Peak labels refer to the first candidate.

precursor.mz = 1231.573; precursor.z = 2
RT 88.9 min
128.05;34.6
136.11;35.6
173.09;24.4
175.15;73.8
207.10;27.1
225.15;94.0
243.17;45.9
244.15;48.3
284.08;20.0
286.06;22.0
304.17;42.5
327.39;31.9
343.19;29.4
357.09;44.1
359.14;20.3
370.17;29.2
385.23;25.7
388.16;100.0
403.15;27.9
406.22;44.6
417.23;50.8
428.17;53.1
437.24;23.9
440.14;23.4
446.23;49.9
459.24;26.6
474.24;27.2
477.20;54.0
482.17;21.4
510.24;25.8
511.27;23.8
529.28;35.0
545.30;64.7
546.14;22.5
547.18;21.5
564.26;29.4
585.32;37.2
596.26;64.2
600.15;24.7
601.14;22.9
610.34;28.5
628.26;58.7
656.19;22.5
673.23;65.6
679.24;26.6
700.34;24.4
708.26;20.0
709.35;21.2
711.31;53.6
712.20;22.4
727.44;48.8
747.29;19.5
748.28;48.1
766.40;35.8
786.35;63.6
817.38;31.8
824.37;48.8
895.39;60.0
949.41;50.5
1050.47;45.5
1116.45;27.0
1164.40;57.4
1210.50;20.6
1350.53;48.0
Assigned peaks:
128.05  a1
136.11  imm(Y)
175.15  y1
225.15  b2-H2O
243.17  b2
286.06  y2-H2O
304.17  y2
388.16  b3-H2O
406.22  b3
417.23  y3
459.24  b4-H2O
477.20  b4
545.30  y4
564.26  b5
656.19  y5-NH3
673.23  y5
679.24  b6
711.31  y11^2
748.28  b7-H2O
766.40  b7
786.35  y6
949.41  y7
1050.47  y8
1164.40  y9
1350.53  y10
Candidates:
- (ac)-LSYASDSSTSAWNTYLQQIER [strong, 90%]
Elemental formula: C107H160N28O39 | Backbone bonds with an ion: 17 of 20 | Precursor neutral mass: 2461.131 Da | Order taken from the database: L1-S2, S8-S10

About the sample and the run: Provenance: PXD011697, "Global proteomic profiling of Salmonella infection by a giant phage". Biological source: Salmonella phage SPN3US. Digestion protease: trypsin. MS used: Orbitrap Fusion Lumos. Fragment masses are of low resolution, good to about 0.5 m/z.